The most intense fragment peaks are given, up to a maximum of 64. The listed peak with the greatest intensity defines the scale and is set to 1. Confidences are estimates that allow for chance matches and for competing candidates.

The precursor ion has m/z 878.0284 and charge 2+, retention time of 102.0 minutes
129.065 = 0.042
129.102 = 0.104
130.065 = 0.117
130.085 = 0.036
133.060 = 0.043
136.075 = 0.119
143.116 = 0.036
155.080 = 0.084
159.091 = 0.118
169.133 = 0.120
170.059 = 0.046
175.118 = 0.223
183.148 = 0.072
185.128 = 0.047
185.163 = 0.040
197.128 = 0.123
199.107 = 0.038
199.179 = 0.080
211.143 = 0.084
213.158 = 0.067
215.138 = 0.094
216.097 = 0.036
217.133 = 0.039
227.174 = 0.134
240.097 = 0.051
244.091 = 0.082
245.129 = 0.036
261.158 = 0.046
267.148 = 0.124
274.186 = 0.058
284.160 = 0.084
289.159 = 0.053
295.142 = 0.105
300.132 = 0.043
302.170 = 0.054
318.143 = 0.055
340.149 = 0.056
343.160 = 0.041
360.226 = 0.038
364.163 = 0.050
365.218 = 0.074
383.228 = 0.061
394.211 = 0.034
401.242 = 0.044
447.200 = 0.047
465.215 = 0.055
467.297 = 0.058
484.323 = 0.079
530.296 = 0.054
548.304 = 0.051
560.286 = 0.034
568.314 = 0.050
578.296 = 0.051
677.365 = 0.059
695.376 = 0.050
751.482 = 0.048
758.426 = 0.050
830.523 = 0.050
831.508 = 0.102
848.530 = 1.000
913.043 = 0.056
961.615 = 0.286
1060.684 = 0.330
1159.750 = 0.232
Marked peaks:
155.080,int. PG
175.118,y1
183.148,int. IP-CO
185.163,int. LV-CO
197.128,int. TL-H2O
211.143,int. IP
213.158,int. LV
215.138,int. TL
267.148,a2
274.186,y2
284.160,int. STL-H2O
295.142,b2
302.170,int. STL
364.163,b3-H2O
365.218,int. IPPG
465.215,b4-H2O
467.297,y4-NH3
484.323,y4
578.296,b5-H2O
677.365,b6-H2O
695.376,b6
751.482,y7
831.508,y8-NH3
848.530,y8
961.615,y9
1060.684,y10
1159.750,y11
Candidates, best first:
#1 FFSTLVVIPPGIPLVR | 99%
PTMs: none
Calculated mass: 1754.0495 Da
Precursor error: -4.1 ppm
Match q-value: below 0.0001
Taxon: Nitrospira moscoviensis
Order taken from the database: S3-L5, P10-I12, P13-L14

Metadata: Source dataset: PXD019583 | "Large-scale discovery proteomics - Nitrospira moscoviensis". Source organism: Nitrospira moscoviensis. Conditions of this sample: run type: fraction series; strain: M-1; genome: NZ_CP011801.1; material: cells; medium: NOB mineral salts medium with nitrite; setting: membrane bioreactor, steady state; extract: soluble protein fraction, high pH reversed-phase fractionated; fraction: high pH fraction 8. The digesting enzyme was trypsin. Mass spectrometer used: Q Exactive.